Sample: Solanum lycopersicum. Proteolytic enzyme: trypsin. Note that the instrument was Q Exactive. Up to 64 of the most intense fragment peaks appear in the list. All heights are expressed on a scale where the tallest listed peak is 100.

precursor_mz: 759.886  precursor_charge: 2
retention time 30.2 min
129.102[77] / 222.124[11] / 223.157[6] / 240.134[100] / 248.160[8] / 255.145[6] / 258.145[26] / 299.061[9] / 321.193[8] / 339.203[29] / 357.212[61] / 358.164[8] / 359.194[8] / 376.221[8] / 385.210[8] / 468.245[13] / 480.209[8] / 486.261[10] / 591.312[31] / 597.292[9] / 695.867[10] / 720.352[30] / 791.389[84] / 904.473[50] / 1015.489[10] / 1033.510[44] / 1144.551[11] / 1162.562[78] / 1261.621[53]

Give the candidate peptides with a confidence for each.
EKVEEIAESQQTK
Estimated probability: 99%
Alternative assignments: none

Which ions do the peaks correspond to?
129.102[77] [y1-H2O] / 222.124[11] [?] / 223.157[6] [?] / 240.134[100] [b2-H2O] / 248.160[8] [y2] / 255.145[6] [?] / 258.145[26] [b2] / 299.061[9] [?] / 321.193[8] [?] / 339.203[29] [b3-H2O] / 357.212[61] [b3] / 358.164[8] [?] / 359.194[8] [y3-NH3] / 376.221[8] [y3] / 385.210[8] [?] / 468.245[13] [b4-H2O] / 480.209[8] [?] / 486.261[10] [b4] / 591.312[31] [y5] / 597.292[9] [b5-H2O] / 695.867[10] [?] / 720.352[30] [y6] / 791.389[84] [y7] / 904.473[50] [y8] / 1015.489[10] [b9] / 1033.510[44] [y9] / 1144.551[11] [y10-H2O] / 1162.562[78] [y10] / 1261.621[53] [y11]

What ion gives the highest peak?
At m/z 240.134 the ion is b2-H2O, which denotes the first 2 residues (EK), charge 1+ after loss of water.

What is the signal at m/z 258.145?
At m/z 258.145 the ion is b2, which denotes the first 2 residues (EK), charge 1+.

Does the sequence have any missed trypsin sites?
Total missed: 1 (after K2).

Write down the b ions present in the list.
b2, b3, b4 and b9.